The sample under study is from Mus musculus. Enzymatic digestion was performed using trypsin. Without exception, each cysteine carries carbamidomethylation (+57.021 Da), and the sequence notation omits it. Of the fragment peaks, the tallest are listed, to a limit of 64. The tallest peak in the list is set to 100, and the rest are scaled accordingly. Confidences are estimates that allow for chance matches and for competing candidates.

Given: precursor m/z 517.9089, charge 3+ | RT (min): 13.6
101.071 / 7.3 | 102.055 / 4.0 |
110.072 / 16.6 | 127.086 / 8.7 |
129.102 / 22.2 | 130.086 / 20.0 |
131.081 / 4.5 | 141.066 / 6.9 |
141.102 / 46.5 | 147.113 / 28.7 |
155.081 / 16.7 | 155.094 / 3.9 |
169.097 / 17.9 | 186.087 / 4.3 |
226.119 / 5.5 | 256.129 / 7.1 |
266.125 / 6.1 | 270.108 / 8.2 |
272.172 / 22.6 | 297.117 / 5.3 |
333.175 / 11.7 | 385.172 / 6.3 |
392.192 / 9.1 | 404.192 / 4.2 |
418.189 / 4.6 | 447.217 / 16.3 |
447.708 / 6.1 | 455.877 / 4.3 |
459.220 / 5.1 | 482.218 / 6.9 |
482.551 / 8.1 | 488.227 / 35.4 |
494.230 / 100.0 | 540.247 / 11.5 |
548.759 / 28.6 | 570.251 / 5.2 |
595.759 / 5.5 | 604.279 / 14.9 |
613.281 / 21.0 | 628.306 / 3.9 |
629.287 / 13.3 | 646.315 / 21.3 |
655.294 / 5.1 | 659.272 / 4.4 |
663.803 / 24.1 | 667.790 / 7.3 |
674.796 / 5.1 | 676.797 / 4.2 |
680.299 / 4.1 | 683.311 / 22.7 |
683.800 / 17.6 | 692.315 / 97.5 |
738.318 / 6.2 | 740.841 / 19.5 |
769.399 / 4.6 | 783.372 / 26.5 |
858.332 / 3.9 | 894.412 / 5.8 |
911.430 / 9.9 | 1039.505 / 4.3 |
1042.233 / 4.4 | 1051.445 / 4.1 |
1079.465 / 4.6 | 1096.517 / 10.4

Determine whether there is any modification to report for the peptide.
No, none.

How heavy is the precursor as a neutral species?
Evaluating 3 × (m/z − 1.00728) gives 1550.705 Da.

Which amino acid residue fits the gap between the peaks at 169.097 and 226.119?
gap=57.022; residue=glycine (G); residue mass=57.021

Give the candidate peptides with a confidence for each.
- APGTEGQQHQANGEK	99%

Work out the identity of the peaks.
y1 (147.11); y3 (333.18); y4 (447.22); y6 (646.32); y7 (783.37); y7++ (392.19); y8 (911.43); y10 (1096.52); y10++ (548.76); y11++ (613.28); y12++ (663.80); y13++ (692.32); y14++ (740.84); y14+++ (494.23); b2 (169.10); b3 (226.12); y1-H2O (129.10); y1-NH3 (130.09); y6-H2O (628.31); y6-NH3 (629.29); y8-NH3 (894.41); y8-NH3++ (447.71); y10-NH3++ (540.25); y11-H2O++ (604.28); y12-NH3++ (655.29); y13-H2O++ (683.31); y13-NH3++ (683.80); a2 (141.10); internal PG-CO (127.09); internal PG (155.08); internal GQ (186.09); internal PGT (256.13); internal QH (266.13); internal PGTE (385.17); internal PGTEGQ (570.25); Imm-Q (101.07); Imm-E (102.06); Imm-H (110.07)